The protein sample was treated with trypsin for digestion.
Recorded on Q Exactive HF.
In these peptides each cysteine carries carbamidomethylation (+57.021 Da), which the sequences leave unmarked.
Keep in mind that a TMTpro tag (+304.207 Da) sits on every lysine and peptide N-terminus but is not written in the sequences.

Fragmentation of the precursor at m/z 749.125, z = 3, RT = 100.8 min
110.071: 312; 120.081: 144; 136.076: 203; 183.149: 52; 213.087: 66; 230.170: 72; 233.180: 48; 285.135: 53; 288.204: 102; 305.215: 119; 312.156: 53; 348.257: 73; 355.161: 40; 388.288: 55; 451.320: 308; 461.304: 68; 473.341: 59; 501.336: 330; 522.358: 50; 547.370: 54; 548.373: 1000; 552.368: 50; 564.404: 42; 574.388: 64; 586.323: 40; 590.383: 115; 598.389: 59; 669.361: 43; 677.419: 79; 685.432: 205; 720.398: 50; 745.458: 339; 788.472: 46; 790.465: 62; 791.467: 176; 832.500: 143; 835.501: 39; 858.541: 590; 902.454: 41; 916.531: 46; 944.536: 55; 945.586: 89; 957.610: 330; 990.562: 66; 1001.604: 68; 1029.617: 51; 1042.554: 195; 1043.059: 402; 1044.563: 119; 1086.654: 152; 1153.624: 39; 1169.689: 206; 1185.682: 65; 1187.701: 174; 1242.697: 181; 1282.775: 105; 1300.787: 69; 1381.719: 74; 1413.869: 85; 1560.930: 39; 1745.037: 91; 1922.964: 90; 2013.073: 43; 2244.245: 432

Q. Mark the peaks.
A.
imm(H)	110.071
imm(F)	120.081
int. FH	285.135
tag ion	305.215
y(1)	451.320
a(2)	473.341
b(2)	501.336
y(2)	548.373
int. PFLVE	586.323
b(3)	598.389
y(3)	685.432
b(4)	745.458
y(4)	832.500
b(5)	858.541
y(5)	945.586
b(6)	957.610
b(7)	1086.654
b(8)-H2O	1169.689
b(8)	1187.701
b(9)-H2O	1282.775
b(9)	1300.787
b(10)	1413.869
b(11)	1560.930
y(12)	1745.037

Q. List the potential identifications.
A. PVPFLVETLLFHPK (0.99)